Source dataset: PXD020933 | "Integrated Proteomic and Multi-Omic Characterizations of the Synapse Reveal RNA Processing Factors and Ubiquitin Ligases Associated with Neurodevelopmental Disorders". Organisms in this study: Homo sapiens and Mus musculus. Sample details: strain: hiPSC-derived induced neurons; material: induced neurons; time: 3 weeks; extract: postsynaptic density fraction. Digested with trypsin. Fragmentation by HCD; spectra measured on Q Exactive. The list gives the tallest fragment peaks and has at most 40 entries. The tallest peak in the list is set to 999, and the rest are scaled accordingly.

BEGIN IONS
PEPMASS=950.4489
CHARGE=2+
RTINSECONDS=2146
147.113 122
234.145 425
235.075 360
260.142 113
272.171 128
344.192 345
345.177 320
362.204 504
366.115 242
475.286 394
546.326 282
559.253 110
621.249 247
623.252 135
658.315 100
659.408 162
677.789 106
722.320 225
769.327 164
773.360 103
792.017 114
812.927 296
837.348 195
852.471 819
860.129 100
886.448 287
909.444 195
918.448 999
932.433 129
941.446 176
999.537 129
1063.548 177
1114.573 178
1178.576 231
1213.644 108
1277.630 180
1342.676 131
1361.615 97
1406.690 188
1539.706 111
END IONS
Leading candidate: M[Oxidation]SMKEVDEQM[Oxidation]LAIQSK [high]
Modifications: oxidation on M1 and oxidation on M10 | Chemical formula: C77H134N20O29S3 | Mass error: +2.4 ppm | Bonds covered: 12 of 15 | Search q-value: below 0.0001
Annotated peaks: y1 (147.113) | y2 (234.145) | b2 (235.075) | internal MK (260.142) | y3-H2O (344.192) | y3-NH3 (345.177) | y3 (362.204) | b3 (366.115) | y4 (475.286) | y5 (546.326) | b5-CH4SO (559.253) | b10²⁺ (621.249) | b5 (623.252) | y6 (659.408) | b11²⁺ (677.789) | b6 (722.320) | b7 (837.348) | precursor-CH4SO²⁺ (918.448) | precursor-H2O²⁺ (941.446) | y9 (1063.548) | y10-CH4SO (1114.573) | y10 (1178.576) | y11-CH4SO (1213.644) | y11 (1277.630) | b12-CH4SO (1361.615) | y12 (1406.690)